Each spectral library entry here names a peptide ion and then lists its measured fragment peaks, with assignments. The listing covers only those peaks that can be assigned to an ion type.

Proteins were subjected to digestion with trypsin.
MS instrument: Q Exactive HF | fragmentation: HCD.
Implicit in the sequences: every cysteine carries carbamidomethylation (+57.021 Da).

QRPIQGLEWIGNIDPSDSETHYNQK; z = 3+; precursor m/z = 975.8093
(101.071 0.108) (a1)
(110.072 0.182) (H immonium)
(129.102 0.244) (y1-H2O)
(130.086 0.095) (y1-NH3)
(136.076 0.176) (Y immonium)
(147.113 0.153) (y1)
(159.092 1.000) (W immonium)
(172.071 0.173) (int(GN))
(185.092 0.125) (int(PS))
(268.140 0.161) (b2-NH3)
(285.164 0.199) (b2)
(300.118 0.104) (int(DPS))
(389.215 0.111) (y3)
(461.758 0.104) (b8++)
(552.279 0.202) (y4)
(554.798 0.281) (b9++)
(611.340 0.109) (b10++)
(623.362 0.160) (b5)
(639.852 0.106) (b11++)
(653.289 0.548) (y11++)
(680.384 0.091) (b6)
(689.335 0.133) (y5)
(696.874 0.087) (b12++)
(710.801 0.118) (y12++)
(790.384 0.140) (y6)
(793.468 0.179) (b7)
(905.487 0.114) (b8-NH3)
(922.511 0.725) (b8)
(1006.458 0.140) (y8)
(1091.562 0.115) (b9-NH3)
(1108.593 0.325) (b9)
(1121.495 0.104) (y9)
(1221.676 0.116) (b10)
(1222.681 0.157) (b10 isotope)
(1278.680 0.117) (b11)
(1288.543 0.111) (y11-NH3)
(1305.571 0.653) (y11)
(1420.612 0.266) (y12)
(1620.859 0.282) (b14)
Posterior probability: 0.99

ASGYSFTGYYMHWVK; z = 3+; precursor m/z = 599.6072
(110.072 0.122) (H immonium)
(120.081 0.341) (F immonium)
(129.102 0.279) (y1-H2O)
(130.086 0.129) (y1-NH3)
(131.082 0.282) (a2)
(136.076 1.000) (Y immonium)
(141.066 0.103) (b2-H2O)
(145.061 0.037) (int(SG))
(147.113 0.173) (y1)
(159.076 0.202) (b2)
(159.091 0.083) (W immonium)
(193.097 0.282) (int(GY-CO))
(198.087 0.134) (b3-H2O)
(207.113 0.260) (int(SF-CO))
(216.098 0.026) (b3)
(221.092 0.073) (int(GY))
(221.127 0.051) (int(FT-CO))
(223.107 0.029) (int(YS-CO))
(228.171 0.071) (y2-H2O)
(235.107 0.086) (int(SF))
(246.180 0.065) (y2)
(249.124 0.065) (int(FT))
(251.103 0.045) (int(YS))
(269.107 0.033) (int(MH))
(290.114 0.082) (int(SGY-H2O))
(296.151 0.035) (int(HW-CO))
(308.124 0.076) (int(SGY))
(324.145 0.053) (int(HW))
(336.156 0.033) (int(SFT))
(432.168 0.028) (int(YMH))
(432.262 0.068) (y3)
(455.186 0.027) (int(MHW))
(542.257 0.031) (y8++)
(569.320 0.105) (y4)
(592.779 0.055) (y9++)
(700.359 0.074) (y5)
(709.830 0.036) (y11++)
(863.424 0.107) (y6)
(1026.484 0.035) (y7)
(1083.508 0.135) (y8)
(1184.557 0.109) (y9)
Posterior probability: 0.99

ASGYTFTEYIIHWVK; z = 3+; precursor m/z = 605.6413
(102.055 0.071) (E immonium)
(110.071 0.145) (H immonium)
(120.081 0.363) (F immonium)
(129.103 0.118) (y1-H2O)
(130.086 0.124) (y1-NH3)
(131.081 0.468) (a2)
(136.076 1.000) (Y immonium)
(141.066 0.136) (b2-H2O)
(147.113 0.194) (y1)
(159.077 0.335) (b2)
(159.091 0.109) (W immonium)
(193.097 0.260) (int(GY-CO))
(198.087 0.202) (b3-H2O)
(221.092 0.112) (int(GY))
(221.128 0.356) (int(TF-CO))
(231.096 0.092) (int(TE))
(237.123 0.054) (int(YT-CO))
(246.182 0.088) (y2)
(249.124 0.228) (int(TF))
(265.119 0.068) (int(YT))
(304.130 0.100) (int(GYT-H2O))
(308.123 0.048) (int(SGY))
(322.138 0.149) (int(GYT))
(324.146 0.076) (int(HW))
(409.171 0.056) (int(SGYT))
(423.211 0.072) (int(HWV))
(432.260 0.187) (y3)
(437.230 0.056) (int(IHW))
(569.317 0.244) (y4)
(594.825 0.054) (y9++)
(668.352 0.092) (y10++)
(682.404 0.141) (y5)
(718.878 0.058) (y11++)
(795.489 0.129) (y6)
(958.548 0.192) (y7)
(1087.586 0.094) (y8)
(1188.644 0.180) (y9)
Posterior probability: 0.99

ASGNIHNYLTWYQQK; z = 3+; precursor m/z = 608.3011
(101.071 0.752) (Q immonium)
(110.072 0.589) (H immonium)
(129.102 0.519) (y1-H2O)
(130.086 0.247) (y1-NH3)
(131.082 0.437) (a2)
(136.076 1.000) (Y immonium)
(147.113 0.420) (y1)
(159.076 0.414) (b2)
(159.091 0.960) (W immonium)
(257.160 0.152) (y2-H2O)
(258.146 0.283) (y2-NH3)
(275.172 0.230) (y2)
(385.217 0.163) (y3-H2O)
(386.203 0.233) (y3-NH3)
(403.227 0.140) (y3)
(566.293 0.372) (y4)
(752.376 0.290) (y5)
(853.421 0.196) (y6)
Posterior probability: 0.99

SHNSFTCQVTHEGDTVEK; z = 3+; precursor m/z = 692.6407
(101.072 0.056) (Q immonium)
(102.055 0.055) (E immonium)
(110.072 0.310) (H immonium)
(120.081 0.118) (F immonium)
(129.102 0.229) (y1-H2O)
(130.086 0.173) (y1-NH3)
(133.043 0.083) (C(cam) immonium)
(147.113 0.231) (y1)
(197.104 0.196) (a2)
(202.081 0.039) (int(NS))
(207.088 0.073) (b2-H2O)
(225.098 1.000) (b2)
(239.113 0.042) (int(TH))
(258.145 0.195) (y2-H2O)
(276.156 0.138) (y2)
(289.096 0.042) (int(CQ))
(321.130 0.033) (b3-H2O)
(322.114 0.056) (b3-NH3)
(339.142 0.130) (b3)
(349.151 0.042) (int(NSF))
(375.222 0.034) (y3)
(426.177 0.070) (b4)
(457.713 0.064) (y8++)
(476.272 0.090) (y4)
(508.238 0.031) (y9++)
(573.240 0.036) (b5)
(648.318 0.057) (y6)
(656.274 0.031) (b6-H2O)
(663.626 0.078) (y17+++)
(674.284 0.039) (b6)
(701.814 0.043) (y12++)
(752.335 0.032) (y13++)
(777.364 0.132) (y7)
(825.866 0.030) (y14++)
(826.373 0.054) (y14++ isotope)
(842.347 0.037) (b15-H2O++)
(842.837 0.041) (b15-NH3++)
(869.377 0.080) (y15++)
(914.424 0.097) (y8)
(926.402 0.057) (y16++)
(926.911 0.091) (y16++ isotope)
(962.380 0.065) (b8)
(1015.467 0.156) (y9)
(1061.442 0.040) (b9)
(1114.528 0.037) (y10)
(1503.667 0.030) (y13)
Posterior probability: 0.99